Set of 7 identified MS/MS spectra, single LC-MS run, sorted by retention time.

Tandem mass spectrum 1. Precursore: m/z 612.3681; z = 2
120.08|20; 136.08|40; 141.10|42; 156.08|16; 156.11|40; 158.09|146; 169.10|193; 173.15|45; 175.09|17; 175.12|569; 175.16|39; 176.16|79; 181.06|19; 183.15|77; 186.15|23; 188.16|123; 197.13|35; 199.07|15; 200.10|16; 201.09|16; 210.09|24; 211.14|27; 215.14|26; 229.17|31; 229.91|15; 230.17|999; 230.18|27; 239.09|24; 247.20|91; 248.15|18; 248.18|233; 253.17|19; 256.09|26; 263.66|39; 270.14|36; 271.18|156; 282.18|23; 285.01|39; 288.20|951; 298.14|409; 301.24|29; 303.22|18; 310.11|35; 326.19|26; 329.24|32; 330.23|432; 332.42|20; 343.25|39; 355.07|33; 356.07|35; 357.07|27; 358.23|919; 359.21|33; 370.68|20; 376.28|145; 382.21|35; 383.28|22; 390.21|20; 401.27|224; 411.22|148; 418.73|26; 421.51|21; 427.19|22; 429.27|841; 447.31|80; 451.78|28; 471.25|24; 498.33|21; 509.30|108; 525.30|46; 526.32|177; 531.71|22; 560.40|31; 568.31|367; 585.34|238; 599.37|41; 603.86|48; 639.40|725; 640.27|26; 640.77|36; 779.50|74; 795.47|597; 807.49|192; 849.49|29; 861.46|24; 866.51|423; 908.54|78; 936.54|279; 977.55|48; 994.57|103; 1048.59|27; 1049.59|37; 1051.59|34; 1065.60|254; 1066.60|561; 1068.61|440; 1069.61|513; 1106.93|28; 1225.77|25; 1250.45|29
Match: [+229.1629]-QAPIPAELR
Confidence: very strong, 99%
Other contenders: n/a
Formula: C52[13C]4H95N14[15N]O15 | Precursor mass error: -1.6 ppm | Cleavages seen: 7 of 8 | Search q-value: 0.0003 | Species: Homo sapiens | Residues the ladder does not order: P5-A6
Peak identities:
141.10 → AP-CO internal
158.09 → y1-NH3
169.10 → AP internal
175.12 → y1
183.15 → PI-CO internal
201.09 → AE internal
211.14 → PI internal
230.17 → cleaved tag
271.18 → y2-NH3
282.18 → API internal
288.20 → y2
298.14 → PAE internal
330.23 → a1
358.23 → b1
401.27 → a2
411.22 → IPAE internal
429.27 → b2
471.25 → y4-NH3
498.33 → a3
526.32 → b3
568.31 → y5-NH3
585.34 → y5
603.86 → precursor-NH3²⁺
639.40 → b4
779.50 → a6
795.47 → y7
807.49 → b6
849.49 → y8-NH3
866.51 → y8
908.54 → a7
936.54 → b7

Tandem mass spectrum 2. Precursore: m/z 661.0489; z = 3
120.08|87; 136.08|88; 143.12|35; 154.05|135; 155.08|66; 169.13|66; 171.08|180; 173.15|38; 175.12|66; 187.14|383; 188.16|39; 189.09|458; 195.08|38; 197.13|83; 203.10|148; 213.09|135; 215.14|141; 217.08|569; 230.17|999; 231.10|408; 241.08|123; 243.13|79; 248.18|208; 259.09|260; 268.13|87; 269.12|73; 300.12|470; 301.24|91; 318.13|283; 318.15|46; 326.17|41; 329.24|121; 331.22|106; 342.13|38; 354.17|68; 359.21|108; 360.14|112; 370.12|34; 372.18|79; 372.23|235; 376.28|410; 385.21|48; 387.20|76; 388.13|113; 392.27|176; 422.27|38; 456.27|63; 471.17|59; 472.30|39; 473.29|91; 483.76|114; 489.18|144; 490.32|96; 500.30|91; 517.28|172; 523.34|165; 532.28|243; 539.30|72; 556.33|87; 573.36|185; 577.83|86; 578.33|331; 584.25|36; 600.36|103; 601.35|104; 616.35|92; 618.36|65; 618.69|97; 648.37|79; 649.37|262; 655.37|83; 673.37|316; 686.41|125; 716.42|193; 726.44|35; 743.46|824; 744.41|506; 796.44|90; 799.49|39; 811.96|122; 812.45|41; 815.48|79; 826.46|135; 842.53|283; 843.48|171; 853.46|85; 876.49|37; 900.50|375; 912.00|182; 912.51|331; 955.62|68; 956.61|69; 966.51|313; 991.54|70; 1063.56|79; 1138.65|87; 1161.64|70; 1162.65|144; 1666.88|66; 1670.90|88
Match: [+229.1629]-EIQSRPGNALYFK[+229.1629]
Confidence: strong, 90%
Other contenders: n/a
Formula: C85[13C]8H147N21[15N]2O24 | Precursor mass error: +2.5 ppm | Cleavages seen: 8 of 12 | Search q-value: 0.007 | Species: Homo sapiens | Residues the ladder does not order: S4-R5, P6-A9
Peak identities:
120.08 → imm. F
136.08 → imm. Y
230.17 → cleaved tag
331.22 → a1
359.21 → b1
376.28 → y1
472.30 → b2
523.34 → y2
600.36 → b3
648.37 → b10²⁺
655.37 → precursor-NH3³⁺
686.41 → y3
799.49 → y4
811.96 → y12²⁺
826.46 → b5-NH3
1138.65 → y8

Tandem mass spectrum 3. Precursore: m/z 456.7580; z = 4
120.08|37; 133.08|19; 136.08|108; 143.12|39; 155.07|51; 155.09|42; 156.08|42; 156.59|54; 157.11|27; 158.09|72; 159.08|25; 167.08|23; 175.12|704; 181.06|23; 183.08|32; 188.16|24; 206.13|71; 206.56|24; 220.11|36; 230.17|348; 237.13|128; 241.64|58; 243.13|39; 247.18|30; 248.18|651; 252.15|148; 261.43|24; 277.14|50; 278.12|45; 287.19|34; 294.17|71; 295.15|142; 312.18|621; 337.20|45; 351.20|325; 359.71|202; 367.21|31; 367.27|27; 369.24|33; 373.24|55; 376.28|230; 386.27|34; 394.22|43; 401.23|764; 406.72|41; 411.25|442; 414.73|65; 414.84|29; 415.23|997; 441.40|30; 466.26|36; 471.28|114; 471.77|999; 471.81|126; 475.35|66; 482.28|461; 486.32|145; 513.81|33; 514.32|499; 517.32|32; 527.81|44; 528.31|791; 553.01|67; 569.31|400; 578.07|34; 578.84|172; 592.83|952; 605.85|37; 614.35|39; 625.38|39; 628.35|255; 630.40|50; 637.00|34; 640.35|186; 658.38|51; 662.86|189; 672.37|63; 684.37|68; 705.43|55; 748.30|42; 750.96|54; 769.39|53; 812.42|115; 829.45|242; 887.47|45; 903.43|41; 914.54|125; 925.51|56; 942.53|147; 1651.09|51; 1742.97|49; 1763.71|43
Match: [+229.1629]-RWEQLLEASAVHR
Confidence: very strong, 99%
Other contenders: n/a
Formula: C78[13C]4H131N24[15N]O22 | Precursor mass error: +1.3 ppm | Cleavages seen: 11 of 12 | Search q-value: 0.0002 | Species: Homo sapiens | Residues the ladder does not order: W2-E3
Peak identities:
156.59 → y2²⁺
157.11 → y1-H2O
158.09 → y1-NH3
159.08 → AS internal
175.12 → y1
206.13 → y3²⁺
230.17 → cleaved tag
237.13 → VH internal
241.64 → y4²⁺
243.13 → LE internal
294.17 → y2-H2O
295.15 → y2-NH3
312.18 → y2
351.20 → b3²⁺
386.27 → b1
394.22 → y3-NH3
406.72 → b4-NH3²⁺
411.25 → y3
415.23 → b4²⁺
471.77 → b5²⁺
482.28 → y4
528.31 → b6²⁺
569.31 → y5
592.83 → b7²⁺
628.35 → b8²⁺
640.35 → y6
662.86 → b9-H2O²⁺
684.37 → b3-NH3
769.39 → y7
812.42 → b4-NH3
829.45 → b4
914.54 → a5
925.51 → b5-NH3
942.53 → b5

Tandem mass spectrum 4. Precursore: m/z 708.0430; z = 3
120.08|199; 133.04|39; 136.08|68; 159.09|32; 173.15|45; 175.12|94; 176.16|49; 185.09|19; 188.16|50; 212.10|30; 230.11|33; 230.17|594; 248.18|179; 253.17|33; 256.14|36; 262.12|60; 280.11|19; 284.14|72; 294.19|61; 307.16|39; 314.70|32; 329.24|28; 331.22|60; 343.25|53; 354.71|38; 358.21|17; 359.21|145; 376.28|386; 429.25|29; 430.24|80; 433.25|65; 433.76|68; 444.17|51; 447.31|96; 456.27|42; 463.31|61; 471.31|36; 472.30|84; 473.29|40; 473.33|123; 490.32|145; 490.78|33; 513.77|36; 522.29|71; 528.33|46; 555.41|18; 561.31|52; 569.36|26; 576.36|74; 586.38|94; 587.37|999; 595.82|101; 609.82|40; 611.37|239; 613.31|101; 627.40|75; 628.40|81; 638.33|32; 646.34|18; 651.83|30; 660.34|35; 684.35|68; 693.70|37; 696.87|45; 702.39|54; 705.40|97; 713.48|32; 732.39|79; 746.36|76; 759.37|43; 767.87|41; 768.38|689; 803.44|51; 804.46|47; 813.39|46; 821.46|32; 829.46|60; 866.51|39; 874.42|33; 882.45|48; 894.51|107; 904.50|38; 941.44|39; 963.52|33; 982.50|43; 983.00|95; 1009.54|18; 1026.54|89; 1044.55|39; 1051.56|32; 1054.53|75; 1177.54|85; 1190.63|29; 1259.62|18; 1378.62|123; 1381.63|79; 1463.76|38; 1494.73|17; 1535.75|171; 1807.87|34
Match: [+229.1629]-ELRPWC[+57.0215]FTTDPNK[+229.1629]
Confidence: very strong, 99%
Other contenders: n/a
Formula: C90[13C]8H150N22[15N]2O26S | Precursor mass error: -0.5 ppm | Cleavages seen: 11 of 12 | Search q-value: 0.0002 | Species: Homo sapiens | Residues the ladder does not order: P4-W5
Peak identities:
120.08 → imm. F
133.04 → imm. C(cam)
159.09 → imm. W
212.10 → PN internal
230.17 → cleaved tag
256.14 → PW-CO internal
284.14 → PW internal
294.19 → y3²⁺
314.70 → b3²⁺
331.22 → a1
354.71 → b4-NH3²⁺
359.21 → b1
376.28 → y1
444.17 → PWC[+57.0215] internal
456.27 → b5²⁺
472.30 → b2
473.29 → y2-NH3
490.32 → y2
569.36 → y3-H2O
587.37 → y3
609.82 → b7²⁺
611.37 → b3-NH3
628.40 → b3
651.83 → b8-NH3²⁺
660.34 → b8²⁺
702.39 → y4
759.37 → b10-H2O²⁺
768.38 → b10²⁺
803.44 → y5
882.45 → y12²⁺
894.51 → b5-NH3
904.50 → y6
1051.56 → y7
1054.53 → b6-NH3
1494.73 → y10
1535.75 → b10

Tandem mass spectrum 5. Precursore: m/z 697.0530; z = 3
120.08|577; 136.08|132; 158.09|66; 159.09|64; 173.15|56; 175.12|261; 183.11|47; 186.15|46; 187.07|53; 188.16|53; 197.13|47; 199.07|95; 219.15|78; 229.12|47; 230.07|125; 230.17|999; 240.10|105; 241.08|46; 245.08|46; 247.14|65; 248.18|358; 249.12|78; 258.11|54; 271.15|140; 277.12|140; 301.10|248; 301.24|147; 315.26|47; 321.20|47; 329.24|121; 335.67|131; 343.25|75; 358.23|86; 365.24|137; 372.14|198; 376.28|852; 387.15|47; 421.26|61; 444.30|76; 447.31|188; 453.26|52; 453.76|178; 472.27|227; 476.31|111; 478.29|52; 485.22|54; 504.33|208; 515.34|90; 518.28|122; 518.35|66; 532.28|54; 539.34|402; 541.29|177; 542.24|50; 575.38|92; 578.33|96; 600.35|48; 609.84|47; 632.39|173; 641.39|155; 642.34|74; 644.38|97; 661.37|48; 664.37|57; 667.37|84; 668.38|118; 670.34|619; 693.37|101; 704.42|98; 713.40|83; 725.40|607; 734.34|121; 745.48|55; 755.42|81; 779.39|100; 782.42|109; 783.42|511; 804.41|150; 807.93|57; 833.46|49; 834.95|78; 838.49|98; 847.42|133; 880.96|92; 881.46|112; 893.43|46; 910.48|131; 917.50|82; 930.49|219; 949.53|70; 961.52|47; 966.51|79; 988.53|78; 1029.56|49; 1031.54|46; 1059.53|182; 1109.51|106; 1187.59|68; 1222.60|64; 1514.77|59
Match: [+229.1629]-TFWDNSELLLHQK[+229.1629]
Confidence: very strong, 99%
Other contenders: n/a
Formula: C91[13C]8H151N21[15N]2O26 | Precursor mass error: -1.8 ppm | Cleavages seen: 9 of 12 | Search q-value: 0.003 | Species: Homo sapiens | Residues the ladder does not order: T1-F2, S6-E7
Peak identities:
120.08 → imm. F
159.09 → imm. W
230.17 → cleaved tag
321.20 → y3²⁺
376.28 → y1
478.29 → b2
504.33 → y2
641.39 → y3
664.37 → b3
713.40 → y10²⁺
779.39 → b4
893.43 → b5
1109.51 → b7
1222.60 → b8

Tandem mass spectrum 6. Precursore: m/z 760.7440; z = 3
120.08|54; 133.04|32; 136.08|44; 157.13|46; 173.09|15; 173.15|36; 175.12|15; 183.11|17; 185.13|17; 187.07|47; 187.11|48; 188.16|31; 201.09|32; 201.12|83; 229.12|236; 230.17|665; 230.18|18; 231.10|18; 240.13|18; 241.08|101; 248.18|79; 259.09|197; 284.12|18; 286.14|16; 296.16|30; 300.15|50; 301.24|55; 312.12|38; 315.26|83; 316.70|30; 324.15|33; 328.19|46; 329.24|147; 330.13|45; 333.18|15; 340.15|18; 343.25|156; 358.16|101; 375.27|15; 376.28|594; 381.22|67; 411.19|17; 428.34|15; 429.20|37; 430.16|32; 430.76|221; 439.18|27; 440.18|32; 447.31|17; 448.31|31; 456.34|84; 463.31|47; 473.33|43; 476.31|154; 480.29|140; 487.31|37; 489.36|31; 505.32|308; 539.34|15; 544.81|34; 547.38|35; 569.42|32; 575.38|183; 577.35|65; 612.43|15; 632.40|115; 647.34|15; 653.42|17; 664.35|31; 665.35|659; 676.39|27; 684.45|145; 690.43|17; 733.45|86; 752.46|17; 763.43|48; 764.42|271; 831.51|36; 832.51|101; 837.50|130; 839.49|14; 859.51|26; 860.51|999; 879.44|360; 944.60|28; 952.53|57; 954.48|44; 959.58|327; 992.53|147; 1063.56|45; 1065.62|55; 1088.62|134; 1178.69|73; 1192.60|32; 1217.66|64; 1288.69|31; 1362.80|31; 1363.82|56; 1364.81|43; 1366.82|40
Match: [+229.1629]-VFVGEVVEEALDVC[+57.0215]EK[+229.1629]
Confidence: very strong, 99%
Other contenders: n/a
Formula: C96[13C]8H168N20[15N]2O32S | Precursor mass error: -1.0 ppm | Cleavages seen: 14 of 15 | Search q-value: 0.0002 | Species: Homo sapiens | Residues the ladder does not order: E5-V6
Peak identities:
120.08 → imm. F
133.04 → imm. C(cam)
157.13 → AL-CO internal
173.09 → EA-CO internal
185.13 → AL internal
187.07 → GE internal
201.09 → EA internal
201.12 → EV-CO internal
229.12 → EV internal
230.17 → cleaved tag
231.10 → EE-CO internal
241.08 → EE-H2O internal
259.09 → EE internal
286.14 → VGE internal
300.15 → ALD internal
301.24 → a1
312.12 → EEA-H2O internal
328.19 → EVV internal
329.24 → b1
330.13 → EEA internal
333.18 → y3²⁺
340.15 → VEE-H2O internal
358.16 → VEE internal
376.28 → y1
429.20 → VEEA internal
448.31 → a2
476.31 → b2
487.31 → y2-H2O
505.32 → y2
547.38 → a3
575.38 → b3
632.40 → b4
647.34 → y3-H2O
665.35 → y3
764.42 → y4
832.51 → a6
860.51 → b6
879.44 → y5
959.58 → b7
992.53 → y6
1063.56 → y7
1088.62 → b8
1192.60 → y8
1217.66 → b9
1288.69 → b10

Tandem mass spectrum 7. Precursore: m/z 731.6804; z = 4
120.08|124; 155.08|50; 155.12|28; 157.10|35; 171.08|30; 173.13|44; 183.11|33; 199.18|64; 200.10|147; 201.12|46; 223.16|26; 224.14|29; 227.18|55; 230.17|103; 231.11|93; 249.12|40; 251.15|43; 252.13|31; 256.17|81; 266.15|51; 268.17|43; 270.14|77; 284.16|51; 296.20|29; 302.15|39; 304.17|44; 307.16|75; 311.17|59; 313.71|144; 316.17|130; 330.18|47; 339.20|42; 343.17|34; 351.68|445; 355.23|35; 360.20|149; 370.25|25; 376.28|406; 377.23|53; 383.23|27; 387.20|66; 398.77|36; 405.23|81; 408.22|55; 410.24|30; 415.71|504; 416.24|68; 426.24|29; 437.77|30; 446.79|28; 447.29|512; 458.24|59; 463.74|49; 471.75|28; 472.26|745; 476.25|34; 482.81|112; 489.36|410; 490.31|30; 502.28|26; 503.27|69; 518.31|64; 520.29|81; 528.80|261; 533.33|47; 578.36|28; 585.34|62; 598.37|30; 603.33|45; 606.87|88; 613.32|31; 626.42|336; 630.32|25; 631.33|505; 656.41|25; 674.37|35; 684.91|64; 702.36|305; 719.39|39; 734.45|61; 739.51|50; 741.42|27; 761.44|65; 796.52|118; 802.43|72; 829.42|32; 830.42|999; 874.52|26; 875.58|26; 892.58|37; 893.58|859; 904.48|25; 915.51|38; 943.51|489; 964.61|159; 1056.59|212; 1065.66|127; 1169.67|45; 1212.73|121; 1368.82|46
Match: [+229.1629]-ADSQAQLLLSTVVGVFTAPGLHLK[+229.1629]
Confidence: very strong, 99%
Other contenders: n/a
Formula: C128[13C]8H225N31[15N]2O37 | Precursor mass error: -0.8 ppm | Cleavages seen: 20 of 23 | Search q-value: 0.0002 | Species: Homo sapiens | Residues the ladder does not order: A1-D2, S10-V12
Peak identities:
120.08 → imm. F
155.08 → PG internal
157.10 → VG internal
173.13 → LS-CO internal
183.11 → LS-H2O internal
199.18 → LL-CO internal
200.10 → QA internal
201.12 → LS internal
223.16 → LH-CO internal
227.18 → LL internal
230.17 → cleaved tag
231.11 → FT-H2O internal
249.12 → FT internal
251.15 → LH internal
252.13 → TAP-H2O internal
256.17 → VVG internal
268.17 → PGL internal
270.14 → TAP internal
304.17 → GVF internal
313.71 → y3²⁺
339.20 → APGL internal
355.23 → QLL internal
370.25 → y4²⁺
376.28 → y1
398.77 → y5²⁺
405.23 → PGLH internal
416.24 → b2
447.29 → y6²⁺
482.81 → y7²⁺
489.36 → y2
503.27 → b3
518.31 → PGLHL internal
533.33 → y8²⁺
603.33 → a4
606.87 → y9²⁺
613.32 → b4-H2O
626.42 → y3
631.33 → b4
656.41 → y10²⁺
674.37 → a5
684.91 → y11²⁺
702.36 → b5
734.45 → y12²⁺
739.51 → y4
796.52 → y5
802.43 → a6
830.42 → b6
893.58 → y6
915.51 → a7
943.51 → b7
964.61 → y7
1056.59 → b8
1065.66 → y8
1169.67 → b9
1212.73 → y9
1368.82 → y11
Likely co-fragmented peptide: [+229.1629]-SIPAYLAETLYYAMK[+229.1629], 3+, precursor 731.41. Ions: y3 578.36, b4 598.37, y4 741.42, b5 761.44, b6 874.52, y5 904.48

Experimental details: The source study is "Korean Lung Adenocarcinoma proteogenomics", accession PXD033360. The biological material was derived from Homo sapiens. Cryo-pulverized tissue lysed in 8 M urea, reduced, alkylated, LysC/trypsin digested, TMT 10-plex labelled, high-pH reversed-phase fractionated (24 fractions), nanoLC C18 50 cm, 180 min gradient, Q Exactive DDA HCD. Enzyme: trypsin. Which instrument and fragmentation? Q Exactive and HCD.